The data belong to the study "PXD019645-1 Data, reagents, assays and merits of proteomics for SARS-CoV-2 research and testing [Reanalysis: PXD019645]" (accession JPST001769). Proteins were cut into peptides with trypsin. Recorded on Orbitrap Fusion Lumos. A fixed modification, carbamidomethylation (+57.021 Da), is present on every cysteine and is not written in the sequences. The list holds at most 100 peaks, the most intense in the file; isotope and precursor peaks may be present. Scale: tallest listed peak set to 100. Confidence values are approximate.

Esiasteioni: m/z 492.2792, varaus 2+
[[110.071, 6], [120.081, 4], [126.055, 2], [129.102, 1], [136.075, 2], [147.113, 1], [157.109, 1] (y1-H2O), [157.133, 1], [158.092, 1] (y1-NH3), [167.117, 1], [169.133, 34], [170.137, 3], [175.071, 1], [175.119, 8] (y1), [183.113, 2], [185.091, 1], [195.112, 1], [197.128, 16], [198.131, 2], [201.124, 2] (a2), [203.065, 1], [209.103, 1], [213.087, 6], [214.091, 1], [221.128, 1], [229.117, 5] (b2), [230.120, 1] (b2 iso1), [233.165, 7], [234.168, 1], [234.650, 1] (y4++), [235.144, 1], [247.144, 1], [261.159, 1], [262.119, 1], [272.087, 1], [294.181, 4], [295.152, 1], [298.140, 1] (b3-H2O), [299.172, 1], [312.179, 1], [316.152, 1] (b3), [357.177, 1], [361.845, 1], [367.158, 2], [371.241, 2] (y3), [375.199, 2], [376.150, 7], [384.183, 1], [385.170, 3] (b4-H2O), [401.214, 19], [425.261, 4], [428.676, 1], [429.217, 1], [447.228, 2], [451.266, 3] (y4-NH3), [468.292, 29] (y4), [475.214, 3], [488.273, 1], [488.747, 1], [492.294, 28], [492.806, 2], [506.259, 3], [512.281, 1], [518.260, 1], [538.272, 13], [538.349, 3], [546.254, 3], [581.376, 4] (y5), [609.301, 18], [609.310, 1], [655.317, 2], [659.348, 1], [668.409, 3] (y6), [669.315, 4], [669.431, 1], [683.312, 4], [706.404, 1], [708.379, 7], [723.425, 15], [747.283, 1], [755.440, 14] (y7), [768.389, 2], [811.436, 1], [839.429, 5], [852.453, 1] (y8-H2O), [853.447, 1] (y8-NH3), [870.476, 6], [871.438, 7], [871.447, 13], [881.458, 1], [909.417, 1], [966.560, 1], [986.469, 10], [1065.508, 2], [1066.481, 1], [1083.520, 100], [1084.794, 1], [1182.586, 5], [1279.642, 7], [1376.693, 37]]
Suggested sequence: LDSSLPPVR
Chance of being right: 99%
PTMs: none
Chemical formula: C43H74N12O14
Monoisotopic mass: 982.5447 Da
Intensity explained: 15%
Bond coverage: 6 of 8
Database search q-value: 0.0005
Residues the ladder does not order: L1-D2, P7-V8
Probable second peptide in the scan: VPPVPDYVAHPER, 3+, precursor 492.59. Ions: 197.128 = b2 | 294.181 = b3 | 401.214 = y3 | 538.272 = y4 | 609.310 = y5 | 708.379 = y6 | 768.389 = b7 | 871.438 = y7 | 986.469 = y8 | 1083.520 = y9 | 1182.586 = y10 | 1279.642 = y11 | 1376.693 = y12